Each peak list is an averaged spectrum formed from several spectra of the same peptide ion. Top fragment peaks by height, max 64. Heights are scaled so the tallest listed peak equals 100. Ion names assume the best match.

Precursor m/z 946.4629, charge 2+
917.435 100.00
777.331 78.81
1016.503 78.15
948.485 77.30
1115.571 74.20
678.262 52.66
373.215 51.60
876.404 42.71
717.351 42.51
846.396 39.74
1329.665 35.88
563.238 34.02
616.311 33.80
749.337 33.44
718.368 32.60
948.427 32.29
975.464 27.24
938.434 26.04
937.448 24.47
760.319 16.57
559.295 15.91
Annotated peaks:
- y3 +PTR, 373.215
- y4 +W, 559.295
- y5 +G, 616.311
- y6 +T, 717.351
- y7 +E, 846.396
- y8 +A, 917.435
- y9 +V, 1016.503
- y10 +V, 1115.571
- y12 +DV, 1329.665
- b6, 563.238
- b7 +D, 678.262
- b8 +V, 777.331
- b9 +V, 876.404
- b10 +V, 975.464
- a8, 749.337
- parent-H2O^2, 937.448
Sequence: AGYGDVDVVVAETGWPTR
Estimated confidence: very high
PTMs: none; Calculated mass: 1890.9112 Da; Matched intensity: 81%; Backbone bonds with an ion: 10 of 17; Order taken from the database: A1-V6, P16-R18

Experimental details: Derived from Zea mays. The data were collected using CID fragmentation.